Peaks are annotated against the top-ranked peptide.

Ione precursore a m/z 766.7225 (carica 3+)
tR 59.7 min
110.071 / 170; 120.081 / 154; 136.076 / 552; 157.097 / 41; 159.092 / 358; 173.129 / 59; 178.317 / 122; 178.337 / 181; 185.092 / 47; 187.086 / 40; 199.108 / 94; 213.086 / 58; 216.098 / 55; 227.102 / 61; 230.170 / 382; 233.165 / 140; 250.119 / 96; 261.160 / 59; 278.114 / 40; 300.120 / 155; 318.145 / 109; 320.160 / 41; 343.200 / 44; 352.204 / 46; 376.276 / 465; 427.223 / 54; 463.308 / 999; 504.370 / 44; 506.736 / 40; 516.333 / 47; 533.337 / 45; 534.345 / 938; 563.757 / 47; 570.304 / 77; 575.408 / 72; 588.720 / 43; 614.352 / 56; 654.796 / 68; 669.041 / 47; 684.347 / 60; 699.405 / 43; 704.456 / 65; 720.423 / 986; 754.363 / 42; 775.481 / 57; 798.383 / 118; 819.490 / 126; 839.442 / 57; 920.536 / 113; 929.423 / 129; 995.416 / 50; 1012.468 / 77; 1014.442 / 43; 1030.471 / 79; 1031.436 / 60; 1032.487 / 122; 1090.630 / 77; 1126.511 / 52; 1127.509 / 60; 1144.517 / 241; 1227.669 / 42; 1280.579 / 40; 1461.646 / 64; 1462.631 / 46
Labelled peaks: 376.276 [y1 +K(tmt)], 463.308 [y2 +S], 534.345 [y3 +A], 720.423 [y4 +W], 819.490 [y5 +V], 920.536 [y6 +T], 261.160 [b2 +LF], 570.304 [b5 +TAH], 684.347 [b6 +N], 798.383 [b7 +N], 929.423 [b8 +M], 1030.471 [b9 +T], 1144.517 [b10 +N], 516.333 [y3-18], 352.204 [y4-17(2+)], 1012.468 [b9-18], 506.736 [b9-18(2+)], 1126.511 [b10-18], 563.757 [b10-18(2+)], 1461.646 [b13-18], 1462.631 [b13-17], 233.165 [a2], 216.098 [internal-TN], 250.119 [internal-NY-28], 278.114 [internal-NY], 320.160 [internal-FTA], 110.071 [imm(H)], 120.081 [imm(F)], 136.076 [imm(Y)], 159.092 [imm(W)], 230.170 [whole tag], 1127.509 [b10-18 13C]
Candidates, best first: {"LFTAHNNMTNYATVWASK(tmt)": "99%"}
Elemental formula: C101[13C]4H157N26[15N]O29S; Calculated mass: 2297.1466 Da; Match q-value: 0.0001; Protein: ATP-dependent RNA helicase A (DHX9, Q08211)

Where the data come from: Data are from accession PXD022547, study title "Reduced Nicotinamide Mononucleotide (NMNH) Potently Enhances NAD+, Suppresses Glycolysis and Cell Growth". This sample is of Homo sapiens origin. The protein sample was treated with trypsin for digestion. Fragmentation by HCD; spectra measured on Orbitrap Fusion Lumos.